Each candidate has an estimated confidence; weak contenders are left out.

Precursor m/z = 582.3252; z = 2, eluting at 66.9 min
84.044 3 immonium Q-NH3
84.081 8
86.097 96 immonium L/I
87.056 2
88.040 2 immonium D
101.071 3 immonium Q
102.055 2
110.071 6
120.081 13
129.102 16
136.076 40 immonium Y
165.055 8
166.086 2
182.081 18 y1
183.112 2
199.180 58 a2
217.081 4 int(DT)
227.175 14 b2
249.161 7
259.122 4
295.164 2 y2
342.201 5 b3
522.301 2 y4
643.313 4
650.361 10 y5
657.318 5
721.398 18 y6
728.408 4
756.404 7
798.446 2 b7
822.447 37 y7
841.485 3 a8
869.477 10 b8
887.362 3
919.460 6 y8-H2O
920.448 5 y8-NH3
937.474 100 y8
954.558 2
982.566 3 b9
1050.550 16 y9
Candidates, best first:
1. LLDTAQRALY (confidence 0.99)
Modifications: none; Formula: C52H86N14O16; Mass error: +1.1 ppm; Share of listed intensity explained: 83%; Bond coverage: 9 of 9; Neutral mass: 1162.636 Da; Order taken from the database: none

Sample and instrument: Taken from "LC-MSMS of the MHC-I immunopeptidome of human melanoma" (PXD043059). The sample under study is from Homo sapiens. The spectra come from peptides that were not subjected to protease digestion. The mass spectrometer used for acquisition was orbitrap.